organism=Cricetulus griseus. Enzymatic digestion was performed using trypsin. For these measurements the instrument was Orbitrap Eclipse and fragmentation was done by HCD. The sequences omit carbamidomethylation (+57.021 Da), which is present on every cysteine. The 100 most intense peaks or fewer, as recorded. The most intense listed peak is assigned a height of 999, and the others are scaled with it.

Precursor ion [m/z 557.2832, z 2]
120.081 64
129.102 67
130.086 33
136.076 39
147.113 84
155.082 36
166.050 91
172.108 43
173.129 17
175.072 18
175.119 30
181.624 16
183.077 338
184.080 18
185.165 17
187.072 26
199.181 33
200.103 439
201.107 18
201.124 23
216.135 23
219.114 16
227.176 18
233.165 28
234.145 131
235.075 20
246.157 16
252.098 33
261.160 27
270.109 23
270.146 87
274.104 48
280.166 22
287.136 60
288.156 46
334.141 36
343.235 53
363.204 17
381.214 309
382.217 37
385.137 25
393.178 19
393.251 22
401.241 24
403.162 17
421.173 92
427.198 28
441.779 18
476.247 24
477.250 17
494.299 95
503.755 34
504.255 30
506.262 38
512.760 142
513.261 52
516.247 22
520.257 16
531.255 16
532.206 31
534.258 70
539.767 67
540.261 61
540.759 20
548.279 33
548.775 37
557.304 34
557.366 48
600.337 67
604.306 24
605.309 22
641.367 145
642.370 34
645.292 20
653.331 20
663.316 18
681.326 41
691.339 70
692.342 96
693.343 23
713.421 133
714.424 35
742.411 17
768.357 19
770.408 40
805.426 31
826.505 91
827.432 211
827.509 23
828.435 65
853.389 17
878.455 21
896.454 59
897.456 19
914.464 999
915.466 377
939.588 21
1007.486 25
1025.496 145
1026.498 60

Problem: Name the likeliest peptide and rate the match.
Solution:
#1 AQSGEFIFSK (99%)

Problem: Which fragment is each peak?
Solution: 120.081 is immonium F, 129.102 is y1-H2O, 130.086 is y1-NH3, 147.113 is y1, 172.108 is a2, 183.077 is b2-NH3, 184.080 is b2-NH3 isotope, 187.072 is int. GE, 200.103 is b2, 201.107 is b2 isotope, 216.135 is y2-H2O, 233.165 is int. FI-CO, 234.145 is y2, 261.160 is int. FI, 270.109 is b3-NH3, 274.104 is int. SGE, 287.136 is b3, 334.141 is int. GEF, 363.204 is y3-H2O, 381.214 is y3, 382.217 is y3 isotope, 421.173 is int. SGEF, 494.299 is y4, 512.760 is y9-H2O++, 513.261 is y9-H2O++ isotope, 548.279 is parent-H2O++, 548.775 is parent-NH3++, 641.367 is y5, 642.370 is y5 isotope, 770.408 is y6, 827.432 is y7, 828.435 is y7 isotope, 896.454 is y8-H2O, 897.456 is y8-H2O isotope, 914.464 is y8, 915.466 is y8 isotope, 1025.496 is y9-NH3, 1026.498 is y9-NH3 isotope

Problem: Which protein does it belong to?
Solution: Prostaglandin F2 receptor negative regulator (Ptgfrn, A0A9J7J584), residues 639 to 648 (shared; other genes: 1).

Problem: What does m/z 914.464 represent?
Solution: The ion at m/z 914.464 is y8, corresponding to the last 8 residues (SGEFIFSK), charge 1+.

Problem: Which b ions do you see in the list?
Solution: b2 and b3.

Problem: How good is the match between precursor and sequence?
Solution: By calculation the m/z is 557.2824, which means an error of +1.5 ppm.